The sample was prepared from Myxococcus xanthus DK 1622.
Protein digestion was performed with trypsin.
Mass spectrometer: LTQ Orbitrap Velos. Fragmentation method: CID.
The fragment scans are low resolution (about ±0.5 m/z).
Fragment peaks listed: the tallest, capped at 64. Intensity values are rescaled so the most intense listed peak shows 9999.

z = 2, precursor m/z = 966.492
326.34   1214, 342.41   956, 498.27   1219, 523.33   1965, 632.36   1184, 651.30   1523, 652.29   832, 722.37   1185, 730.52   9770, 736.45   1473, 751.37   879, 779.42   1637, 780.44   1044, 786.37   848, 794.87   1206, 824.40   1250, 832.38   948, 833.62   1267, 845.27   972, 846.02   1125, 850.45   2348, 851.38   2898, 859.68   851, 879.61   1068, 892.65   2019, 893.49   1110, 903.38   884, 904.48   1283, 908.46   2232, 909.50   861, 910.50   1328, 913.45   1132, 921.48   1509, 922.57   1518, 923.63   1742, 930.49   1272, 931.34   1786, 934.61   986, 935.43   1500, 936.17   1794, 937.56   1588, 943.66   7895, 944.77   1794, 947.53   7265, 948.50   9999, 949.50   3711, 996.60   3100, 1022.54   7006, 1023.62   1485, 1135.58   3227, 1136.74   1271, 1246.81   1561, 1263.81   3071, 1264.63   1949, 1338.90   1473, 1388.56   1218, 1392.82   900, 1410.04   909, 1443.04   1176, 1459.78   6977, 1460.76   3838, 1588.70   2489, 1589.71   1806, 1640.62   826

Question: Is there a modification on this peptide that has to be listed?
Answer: None.

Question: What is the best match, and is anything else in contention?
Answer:
1. ELTEPVQINGDNVTFQK, probability 0.99

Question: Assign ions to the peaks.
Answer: 523.33 = y4; 632.36 = y11^2; 651.30 = b6-18; 652.29 = b6-18 13C; 730.52 = y13^2; 736.45 = y6; 779.42 = b7-18; 794.87 = y14^2; 851.38 = y7; 908.46 = y8; 909.50 = y8 13C; 910.50 = b8; 996.60 = a9; 1022.54 = y9; 1023.62 = y9 13C; 1135.58 = y10; 1136.74 = y10 13C; 1263.81 = y11; 1264.63 = y11 13C; 1459.78 = y13; 1460.76 = y13 13C; 1588.70 = y14; 1589.71 = y14 13C

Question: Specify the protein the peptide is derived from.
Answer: Organic solvent tolerance-like N-terminal domain-containing protein (MXAN_1059, Q1DDF3), residues 52 to 68.

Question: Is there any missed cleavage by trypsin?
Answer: None present.